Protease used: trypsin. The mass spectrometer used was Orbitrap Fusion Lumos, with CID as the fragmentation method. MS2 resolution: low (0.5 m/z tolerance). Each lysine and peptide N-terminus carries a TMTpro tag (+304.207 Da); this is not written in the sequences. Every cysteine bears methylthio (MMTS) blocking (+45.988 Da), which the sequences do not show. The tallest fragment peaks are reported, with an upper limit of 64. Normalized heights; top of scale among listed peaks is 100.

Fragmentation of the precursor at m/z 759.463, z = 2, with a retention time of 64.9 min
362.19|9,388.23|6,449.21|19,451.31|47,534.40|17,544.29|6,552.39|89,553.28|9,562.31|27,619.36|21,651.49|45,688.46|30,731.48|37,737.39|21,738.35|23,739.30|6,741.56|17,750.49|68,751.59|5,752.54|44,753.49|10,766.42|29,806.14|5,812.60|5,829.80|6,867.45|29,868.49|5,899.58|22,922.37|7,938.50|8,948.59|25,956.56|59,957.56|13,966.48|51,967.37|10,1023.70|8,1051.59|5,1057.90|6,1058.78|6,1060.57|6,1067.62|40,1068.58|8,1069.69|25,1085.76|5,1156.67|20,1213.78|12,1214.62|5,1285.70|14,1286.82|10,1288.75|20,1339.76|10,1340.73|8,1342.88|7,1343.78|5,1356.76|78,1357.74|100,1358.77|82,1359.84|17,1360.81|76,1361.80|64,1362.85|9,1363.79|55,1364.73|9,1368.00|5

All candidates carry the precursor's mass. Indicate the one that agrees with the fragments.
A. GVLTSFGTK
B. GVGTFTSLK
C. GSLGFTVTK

C, sequence GSLGFTVTK. Matching b and y ions: 7 for A, 11 for B and 16 for C.

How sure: 0.99
Ion assignments:
362.19: b(1)+
449.21: b(2)+
451.31: y(1)+
534.40: a(3)+ or y(2)-H2O+
544.29: b(3)-H2O+
552.39: y(2)+
553.28: y(2)+ isotope
562.31: b(3)+
619.36: b(4)+
651.49: y(3)+
750.49: prec-H2O++
752.54: y(4)+
753.49: y(4)+ isotope
766.42: b(5)+
867.45: b(6)+
868.49: b(6)+ isotope
899.58: y(5)+
948.59: b(7)-H2O+
956.56: y(6)+
957.56: y(6)+ isotope
966.48: b(7)+
967.37: b(7)+ isotope
1051.59: y(7)-H2O+
1067.62: b(8)+
1068.58: b(8)+ isotope
1069.69: y(7)+
1156.67: y(8)+